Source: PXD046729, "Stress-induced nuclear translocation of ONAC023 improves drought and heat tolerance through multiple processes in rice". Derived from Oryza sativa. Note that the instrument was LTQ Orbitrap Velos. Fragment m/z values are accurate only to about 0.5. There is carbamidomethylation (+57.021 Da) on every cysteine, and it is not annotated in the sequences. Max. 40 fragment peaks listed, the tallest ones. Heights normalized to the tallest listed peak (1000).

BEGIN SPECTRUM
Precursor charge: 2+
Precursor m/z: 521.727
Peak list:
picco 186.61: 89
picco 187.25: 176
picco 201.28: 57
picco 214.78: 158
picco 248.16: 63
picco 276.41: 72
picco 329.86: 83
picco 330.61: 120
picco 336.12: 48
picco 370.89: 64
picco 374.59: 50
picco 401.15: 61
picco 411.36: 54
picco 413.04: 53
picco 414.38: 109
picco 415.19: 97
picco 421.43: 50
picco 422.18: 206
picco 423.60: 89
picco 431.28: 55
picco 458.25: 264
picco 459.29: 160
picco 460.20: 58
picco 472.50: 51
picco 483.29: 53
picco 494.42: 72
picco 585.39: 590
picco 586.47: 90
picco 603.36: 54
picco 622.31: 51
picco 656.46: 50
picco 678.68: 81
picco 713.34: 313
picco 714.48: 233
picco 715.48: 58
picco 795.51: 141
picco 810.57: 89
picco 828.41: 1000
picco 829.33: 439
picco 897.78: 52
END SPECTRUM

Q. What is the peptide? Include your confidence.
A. VDDKKQT(+79.97)E (confidence 99%)

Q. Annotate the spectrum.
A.
  585.39 y4
  713.34 y5 +K
  828.41 y6 +D
  472.50 y7²⁺ +D
  458.25 b4
  423.60 y7-H3PO4²⁺
  187.25 a2
  829.33 y6 13C

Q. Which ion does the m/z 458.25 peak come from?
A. The ion observed at m/z 458.25 is b4. It represents the first 4 residues (VDDK), charge 1+.

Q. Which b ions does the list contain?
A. b4.

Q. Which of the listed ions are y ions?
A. y4, y5, y6 and y7.

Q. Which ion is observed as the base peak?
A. The ion y6 gives the peak at m/z 828.41; it corresponds to the last 6 residues (DKKQTE), charge 1+.